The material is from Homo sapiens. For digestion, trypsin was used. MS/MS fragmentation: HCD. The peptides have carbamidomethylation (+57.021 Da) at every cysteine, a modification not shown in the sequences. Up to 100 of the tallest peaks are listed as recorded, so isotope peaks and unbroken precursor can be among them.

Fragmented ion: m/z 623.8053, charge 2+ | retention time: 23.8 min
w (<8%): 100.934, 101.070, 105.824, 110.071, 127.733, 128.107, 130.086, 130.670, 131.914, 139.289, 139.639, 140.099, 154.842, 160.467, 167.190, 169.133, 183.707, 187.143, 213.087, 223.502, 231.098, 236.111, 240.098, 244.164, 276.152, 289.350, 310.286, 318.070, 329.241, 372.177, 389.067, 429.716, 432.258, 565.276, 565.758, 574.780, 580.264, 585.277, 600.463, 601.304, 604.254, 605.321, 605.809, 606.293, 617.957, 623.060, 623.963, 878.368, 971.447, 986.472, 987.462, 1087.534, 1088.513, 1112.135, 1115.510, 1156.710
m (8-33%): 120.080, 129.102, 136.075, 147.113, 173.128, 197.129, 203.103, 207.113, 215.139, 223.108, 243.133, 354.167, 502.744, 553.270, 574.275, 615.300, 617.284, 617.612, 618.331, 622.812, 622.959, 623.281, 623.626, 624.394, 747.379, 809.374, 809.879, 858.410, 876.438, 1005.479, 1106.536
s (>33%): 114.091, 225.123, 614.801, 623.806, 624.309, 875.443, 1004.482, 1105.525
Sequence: (ac)-VTEQEWREK
Confidence: 99%
Other contenders: none
Chemical formula: C54H83N15O19 | Cleavages seen: 8 of 8 | Protein match: Clathrin light chain B (CLTB, P09497) | Position in protein: 123-131 | Protein's organism: Homo sapiens | Order not shown by the fragments: none
Fragment assignments: 101.070: immonium Q | 114.091: a1 | 129.102: y1-H2O | 130.086: y1-NH3 | 147.113: y1 | 203.103: int. TE-CO | 213.087: int. TE-H2O | 215.139: a2 | 225.123: b2-H2O | 231.098: int. TE | 243.133: b2 | 276.152: y2 | 354.167: b3-H2O | 372.177: b3 | 429.716: y6-NH3^2 | 432.258: y3 | 502.744: y7^2 | 553.270: y8^2 | 601.304: y4-NH3 | 614.801: parent-H2O^2 | 615.300: parent-H2O^2 iso1 | 618.331: y4 | 623.806: parent^2 | 624.309: parent^2 iso1 | 747.379: y5 | 858.410: y6-NH3 | 875.443: y6 | 971.447: b7 | 986.472: y7-H2O | 987.462: y7-NH3 | 1004.482: y7 | 1005.479: y7 iso1 | 1087.534: y8-H2O | 1088.513: y8-NH3 | 1105.525: y8 | 1106.536: y8 iso1